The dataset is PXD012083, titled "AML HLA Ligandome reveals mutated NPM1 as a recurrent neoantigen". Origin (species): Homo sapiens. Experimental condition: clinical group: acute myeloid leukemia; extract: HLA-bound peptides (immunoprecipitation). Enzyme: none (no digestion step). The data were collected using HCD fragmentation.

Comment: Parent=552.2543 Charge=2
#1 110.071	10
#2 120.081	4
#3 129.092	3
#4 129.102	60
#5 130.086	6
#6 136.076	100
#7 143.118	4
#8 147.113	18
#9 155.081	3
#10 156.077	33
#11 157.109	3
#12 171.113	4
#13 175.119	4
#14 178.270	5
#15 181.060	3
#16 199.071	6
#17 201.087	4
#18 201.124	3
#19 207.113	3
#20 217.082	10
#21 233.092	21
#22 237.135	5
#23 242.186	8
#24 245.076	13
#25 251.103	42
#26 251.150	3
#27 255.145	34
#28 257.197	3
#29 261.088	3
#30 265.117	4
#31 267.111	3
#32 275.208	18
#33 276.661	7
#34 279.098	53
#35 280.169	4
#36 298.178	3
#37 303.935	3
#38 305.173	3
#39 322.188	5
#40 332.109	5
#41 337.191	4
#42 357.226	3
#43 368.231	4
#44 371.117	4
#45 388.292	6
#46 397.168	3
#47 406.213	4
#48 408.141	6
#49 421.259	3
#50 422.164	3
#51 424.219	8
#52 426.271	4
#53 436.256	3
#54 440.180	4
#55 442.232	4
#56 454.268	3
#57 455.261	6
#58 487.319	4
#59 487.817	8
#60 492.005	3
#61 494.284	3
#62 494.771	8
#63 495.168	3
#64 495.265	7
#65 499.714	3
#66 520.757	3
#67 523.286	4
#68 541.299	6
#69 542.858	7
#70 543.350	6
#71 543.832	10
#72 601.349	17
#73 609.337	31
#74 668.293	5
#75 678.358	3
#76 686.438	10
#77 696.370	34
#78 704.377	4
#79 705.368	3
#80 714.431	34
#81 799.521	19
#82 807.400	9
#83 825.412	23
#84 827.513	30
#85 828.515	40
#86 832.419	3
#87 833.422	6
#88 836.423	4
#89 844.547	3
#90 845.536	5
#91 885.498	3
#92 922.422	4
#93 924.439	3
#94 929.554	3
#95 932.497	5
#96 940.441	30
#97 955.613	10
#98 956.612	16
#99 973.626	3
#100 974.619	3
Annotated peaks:
  110.071 imm(H)
  136.076 imm(Y)
  155.081 int. GP
  156.077 y(1)
  199.071 int. ES-H2O
  201.124 int. SI
  217.082 int. ES
  237.135 y(2)-H2O
  245.076 int. DE
  251.103 a(2)
  255.145 y(2)
  261.088 b(2)-H2O
  276.661 y(5)++
  279.098 b(2)
  298.178 int. PSI
  305.173 y(6)++
  332.109 int. DES
  368.231 y(3)
  408.141 b(3)
  455.261 y(4)
  495.168 b(4)
  609.337 y(6)
  678.358 y(7)-H2O
  696.370 y(7)
  807.400 y(8)-H2O
  825.412 y(8)
  922.422 y(9)-H2O
  940.441 y(9)
Rank 1: YDESGPSIVH
Match confidence: secure
Runners-up: none close
Modified residues: none | Molecular formula: C48H70N12O18 | Calculated monoisotopic mass: 1102.4931 Da | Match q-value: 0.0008 | Measured neutral mass: 1102.494 Da | Order not shown by the fragments: none